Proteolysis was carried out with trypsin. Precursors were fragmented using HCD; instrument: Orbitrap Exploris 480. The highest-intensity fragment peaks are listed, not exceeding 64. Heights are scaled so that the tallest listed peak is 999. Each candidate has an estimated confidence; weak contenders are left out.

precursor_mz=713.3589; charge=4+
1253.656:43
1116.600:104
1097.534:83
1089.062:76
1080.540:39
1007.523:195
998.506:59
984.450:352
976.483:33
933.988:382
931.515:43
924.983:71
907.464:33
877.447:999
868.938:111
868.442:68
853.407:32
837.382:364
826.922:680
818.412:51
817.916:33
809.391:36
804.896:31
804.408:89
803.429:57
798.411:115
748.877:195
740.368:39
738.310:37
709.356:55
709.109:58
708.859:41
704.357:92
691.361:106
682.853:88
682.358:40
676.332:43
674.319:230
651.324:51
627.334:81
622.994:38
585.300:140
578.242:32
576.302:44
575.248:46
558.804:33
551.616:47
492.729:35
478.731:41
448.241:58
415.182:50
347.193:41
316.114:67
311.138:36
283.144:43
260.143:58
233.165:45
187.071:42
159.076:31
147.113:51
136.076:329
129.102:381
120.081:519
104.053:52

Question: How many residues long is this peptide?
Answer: It contains 25 residues.

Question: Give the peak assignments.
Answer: y1 147.11, y3 347.19, y4 448.24, y5 576.30, y6 704.36, y7 803.43, y8 931.52, y10 1116.60, y10(2+) 558.80, y11 1253.66, y11(2+) 627.33, y12(2+) 691.36, y13(2+) 748.88, y14(2+) 798.41, y15(2+) 826.92, y15(3+) 551.62, y16(2+) 877.45, y16(3+) 585.30, y17(2+) 933.99, y17(3+) 622.99, y18(2+) 1007.52, y19(2+) 1089.06, b2 260.14, b5 575.25, b6 674.32, b7 837.38, b8 984.45, b8(2+) 492.73, b9 1097.53, y1-H2O 129.10, y12-H2O(2+) 682.36, y12-NH3(2+) 682.85, y13-NH3(2+) 740.37, y15-H2O(2+) 817.92, y15-NH3(2+) 818.41, y16-H2O(2+) 868.44, y16-NH3(2+) 868.94, y17-H2O(2+) 924.98, y19-NH3(2+) 1080.54, a7 809.39, precursor-H2O(4+) 708.86, internal-TG 159.08, internal-GE 187.07, internal-YF-CO 283.14, internal-YF 311.14, internal-GEE 316.11, internal-GEEV 415.18, imm M 104.05, imm F 120.08, imm Y 136.08, precursor-H2O(4+)+i 709.11, precursor-H2O(4+)+2i 709.36

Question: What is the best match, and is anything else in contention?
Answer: MKGEEVYFLTGVDQHGQKVQQTAEK (prob. 99%)

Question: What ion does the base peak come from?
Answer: The peak at m/z 877.447 is y16(2+): the last 16 residues (TGVDQHGQKVQQTAEK), charge 2+.

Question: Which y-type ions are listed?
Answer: y1, y3, y4, y5, y6, y7, y8, y10, y11, y12, y13, y14, y15, y16, y17, y18 and y19.

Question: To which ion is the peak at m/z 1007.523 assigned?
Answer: Peak at m/z 1007.523, assigned y18(2+): the last 18 residues (FLTGVDQHGQKVQQTAEK), charge 2+.

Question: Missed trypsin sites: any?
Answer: Missed cleavage count: 2; located after K2 and K18.